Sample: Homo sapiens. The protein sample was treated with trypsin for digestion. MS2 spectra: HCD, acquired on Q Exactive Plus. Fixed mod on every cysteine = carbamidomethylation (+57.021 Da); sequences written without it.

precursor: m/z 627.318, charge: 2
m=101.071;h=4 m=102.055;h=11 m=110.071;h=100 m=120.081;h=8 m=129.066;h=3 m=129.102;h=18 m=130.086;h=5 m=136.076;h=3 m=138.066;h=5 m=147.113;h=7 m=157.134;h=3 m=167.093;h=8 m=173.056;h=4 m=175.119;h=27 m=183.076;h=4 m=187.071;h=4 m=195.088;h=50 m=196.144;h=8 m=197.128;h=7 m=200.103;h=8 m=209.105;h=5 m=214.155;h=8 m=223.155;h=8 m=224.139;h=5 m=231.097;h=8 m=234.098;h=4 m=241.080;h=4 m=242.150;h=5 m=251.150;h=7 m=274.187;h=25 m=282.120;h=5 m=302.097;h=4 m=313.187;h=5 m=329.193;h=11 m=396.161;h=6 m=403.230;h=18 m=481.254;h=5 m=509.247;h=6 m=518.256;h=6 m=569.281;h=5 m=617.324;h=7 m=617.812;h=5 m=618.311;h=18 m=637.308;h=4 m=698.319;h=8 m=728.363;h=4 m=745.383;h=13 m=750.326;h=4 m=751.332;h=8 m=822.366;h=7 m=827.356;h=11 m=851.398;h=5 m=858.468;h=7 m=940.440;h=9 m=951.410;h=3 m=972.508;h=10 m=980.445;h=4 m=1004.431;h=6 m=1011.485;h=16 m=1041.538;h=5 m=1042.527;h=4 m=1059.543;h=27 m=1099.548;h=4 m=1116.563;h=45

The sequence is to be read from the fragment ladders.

Neutral mass 1252.621 Da (precursor m/z 627.318, 2+).

For the y series, read from the C-terminus and start from water plus a proton (19.018):
y1 175.119: +156.101 = R
y2 274.187: +99.068 = V
y3 403.230: +129.043 = E
y4 518.256: +115.026 = D
y5 617.324: +99.068 = V
y6 745.383: +128.059 = Q
y7 858.468: +113.085 = L/I
y8 972.508: +114.040 = N
y9 1059.543: +87.035 = S
y10 1116.563: +57.020 = G
Interval from the last y ion to the full peptide (MH+): 137.07 = H

The b series is read from the N-terminus and starts from a proton (1.007):
b2 195.088: +194.081 = a gap, perhaps G + H
b3 282.120: +87.032 = S
b4 396.161: +114.041 = N
b5 509.247: +113.086 = L/I
b6 637.308: +128.061 = Q
b8 851.398: +214.090 = a gap, perhaps D + V
b9 980.445: +129.047 = E
Step from the last b ion to MH+ less water: 255.17 = a gap, perhaps R + V

Calculated mass 1252.616 Da; matched peptide HGSNIQVDEVR. The ladders do not distinguish L from I.

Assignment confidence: very strong, 99%
Assigned peaks: 101.071 (imm Q); 102.055 (imm E); 110.071 (imm H); 167.093 (a2); 175.119 (y1); 195.088 (b2); 214.155 (internal IQ-28); 242.150 (internal IQ); 274.187 (y2); 282.120 (b3); 396.161 (b4); 403.230 (y3); 481.254 (a5); 509.247 (b5); 518.256 (y4); 617.324 (y5); 618.311 (precursor-18^2+); 637.308 (b6); 728.363 (y6-17); 745.383 (y6); 851.398 (b8); 858.468 (y7); 972.508 (y8); 980.445 (b9); 1041.538 (y9-18); 1059.543 (y9); 1099.548 (y10-17); 1116.563 (y10)